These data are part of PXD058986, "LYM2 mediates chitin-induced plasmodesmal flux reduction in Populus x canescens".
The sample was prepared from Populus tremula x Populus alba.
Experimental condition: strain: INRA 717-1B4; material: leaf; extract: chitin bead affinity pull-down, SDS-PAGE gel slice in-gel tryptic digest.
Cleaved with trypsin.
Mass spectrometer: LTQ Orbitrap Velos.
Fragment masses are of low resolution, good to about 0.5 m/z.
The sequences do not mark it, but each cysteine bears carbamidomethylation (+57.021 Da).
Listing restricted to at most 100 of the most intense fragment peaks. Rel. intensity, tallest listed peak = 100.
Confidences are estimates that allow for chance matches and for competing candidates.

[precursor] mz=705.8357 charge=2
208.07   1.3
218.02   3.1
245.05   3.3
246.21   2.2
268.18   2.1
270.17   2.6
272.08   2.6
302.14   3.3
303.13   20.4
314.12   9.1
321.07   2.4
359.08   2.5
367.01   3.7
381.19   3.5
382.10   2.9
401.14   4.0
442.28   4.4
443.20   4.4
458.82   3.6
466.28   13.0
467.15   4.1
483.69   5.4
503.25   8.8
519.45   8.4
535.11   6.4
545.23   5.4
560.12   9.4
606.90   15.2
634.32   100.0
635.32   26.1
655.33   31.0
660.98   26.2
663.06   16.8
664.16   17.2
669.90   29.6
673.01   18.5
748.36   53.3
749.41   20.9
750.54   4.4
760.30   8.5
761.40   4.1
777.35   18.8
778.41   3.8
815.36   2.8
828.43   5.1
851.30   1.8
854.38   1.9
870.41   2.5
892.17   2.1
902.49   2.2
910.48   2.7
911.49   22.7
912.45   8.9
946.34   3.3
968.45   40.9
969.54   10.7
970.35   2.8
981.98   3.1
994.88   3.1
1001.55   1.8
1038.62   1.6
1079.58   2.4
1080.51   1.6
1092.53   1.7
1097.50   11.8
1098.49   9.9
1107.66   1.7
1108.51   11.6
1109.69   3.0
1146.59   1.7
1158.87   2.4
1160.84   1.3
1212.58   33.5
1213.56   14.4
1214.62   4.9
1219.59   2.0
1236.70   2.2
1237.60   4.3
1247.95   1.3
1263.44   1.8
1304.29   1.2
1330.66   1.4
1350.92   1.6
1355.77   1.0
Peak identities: 303.13 = y3 +GAR | 466.28 = y4 +Y | 634.32 = y6 +PA | 748.36 = y7 +N | 911.49 = y8 +Y | 968.45 = y9 +G | 1097.50 = y10 +E | 1212.58 = y11 +D | 606.90 = y11(2+) | 314.12 = b3 +VVD | 443.20 = b4 +E | 777.35 = b7 +GYN | 1108.51 = b10 +PAY | 1236.70 = b12 +GA | 1079.58 = y10-H2O | 760.30 = b7-NH3 | 467.15 = y4 isotope | 635.32 = y6 isotope | 749.41 = y7 isotope | 761.40 = b7-NH3 isotope | 778.41 = b7 isotope | 912.45 = y8 isotope | 969.54 = y9 isotope | 1098.49 = y10 isotope | 1109.69 = b10 isotope | 1213.56 = y11 isotope
Interpretation: VVDEGYNPAYGAR (prob. 99%)
Mods: none | Formula: C62H91N17O21 | Precursor error: -0.5 ppm | Backbone bonds with an ion: 9 of 12 | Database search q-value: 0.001 | Neutral mass: 1409.657 Da | Order not shown by the fragments: P8-A9, G11-A12